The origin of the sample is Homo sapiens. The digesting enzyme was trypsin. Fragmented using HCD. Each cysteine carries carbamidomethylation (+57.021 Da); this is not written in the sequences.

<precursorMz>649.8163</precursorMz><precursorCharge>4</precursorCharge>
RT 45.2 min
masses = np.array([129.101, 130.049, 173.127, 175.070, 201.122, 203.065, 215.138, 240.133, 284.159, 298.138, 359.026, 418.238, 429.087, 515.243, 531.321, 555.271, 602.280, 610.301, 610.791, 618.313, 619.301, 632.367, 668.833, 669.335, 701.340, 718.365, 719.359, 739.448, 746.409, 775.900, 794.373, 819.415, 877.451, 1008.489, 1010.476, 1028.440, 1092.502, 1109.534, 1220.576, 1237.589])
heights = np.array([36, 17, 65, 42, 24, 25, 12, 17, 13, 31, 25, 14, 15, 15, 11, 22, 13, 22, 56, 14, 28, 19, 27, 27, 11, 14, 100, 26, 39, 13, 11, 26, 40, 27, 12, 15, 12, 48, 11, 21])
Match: DSLEKQEESITVQTMMNTLRDK, secure
Elemental formula: C106H182N30O41S2 | Precursor mass error: -6.1 ppm | Cleavages seen: 14 of 21 | Protein: Secernin-1 (SCRN1, Q12765) | Position in protein: 240-261 | Protein's organism: Homo sapiens | Observed mass: 2595.236 Da
Ions assigned: 129.101 [y1-18], 173.127 [SL-28 internal], 175.070 [a2], 201.122 [SL internal], 203.065 [b2], 215.138 [IT internal], 298.138 [b3-18], 418.238 [y3], 515.243 [EKQE internal], 531.321 [y4], 555.271 [y9^2+], 610.301 [y10-18^2+], 610.791 [y10-17^2+], 619.301 [y10^2+], 632.367 [y5], 668.833 [y11^2+], 669.335 [y11^2+ M+1], 701.340 [b6], 719.359 [y12^2+], 746.409 [y6], 775.900 [y13^2+], 819.415 [y14^2+], 877.451 [y7], 1008.489 [y8], 1028.440 [b9-18], 1092.502 [y9-17], 1109.534 [y9], 1220.576 [y10-17], 1237.589 [y10]